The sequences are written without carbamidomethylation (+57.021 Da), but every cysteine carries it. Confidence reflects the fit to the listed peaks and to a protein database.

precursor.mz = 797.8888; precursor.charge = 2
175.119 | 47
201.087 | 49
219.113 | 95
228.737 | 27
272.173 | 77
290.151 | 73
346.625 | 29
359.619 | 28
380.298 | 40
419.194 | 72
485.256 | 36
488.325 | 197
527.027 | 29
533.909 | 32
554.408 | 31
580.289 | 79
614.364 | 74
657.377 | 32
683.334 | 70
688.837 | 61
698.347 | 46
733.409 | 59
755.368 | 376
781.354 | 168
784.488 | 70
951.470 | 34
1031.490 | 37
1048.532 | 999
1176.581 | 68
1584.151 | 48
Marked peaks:
175.119 → y1 +R
272.173 → y2 +P
951.470 → y8
1048.532 → y9 +P
1176.581 → y10 +Q
688.837 → y12^2 +AE
219.113 → b2 +FA
290.151 → b3 +A
419.194 → b4 +E
580.289 → y10-NH3^2
201.087 → int. AE
Best match: FAAEQPENGKNHPR (prob. 99%)
Modifications: none | Calculated monoisotopic mass: 1593.7648 Da | Precursor error: -1.1 ppm | Bond coverage: 7 of 13 | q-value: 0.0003 | Order taken from the database: F1-A2, E7-H12

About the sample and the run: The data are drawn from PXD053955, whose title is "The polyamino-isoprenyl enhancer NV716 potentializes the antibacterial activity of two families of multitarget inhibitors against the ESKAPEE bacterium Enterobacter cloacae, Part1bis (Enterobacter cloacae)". The sample comes from Enterobacter cloacae. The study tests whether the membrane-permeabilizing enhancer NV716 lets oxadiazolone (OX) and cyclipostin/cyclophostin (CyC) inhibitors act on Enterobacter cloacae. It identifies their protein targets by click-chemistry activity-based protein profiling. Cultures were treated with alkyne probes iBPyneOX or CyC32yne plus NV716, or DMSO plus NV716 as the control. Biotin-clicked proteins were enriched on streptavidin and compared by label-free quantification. Sample details: strain: ATCC 23355; material: cell lysate; extract: streptavidin enrichment of click-labelled proteins. The digest was prepared with trypsin. Instrument for these spectra: Q Exactive Plus. Fragment m/z values are singly charged equivalents where a charge could be assigned, and as recorded otherwise.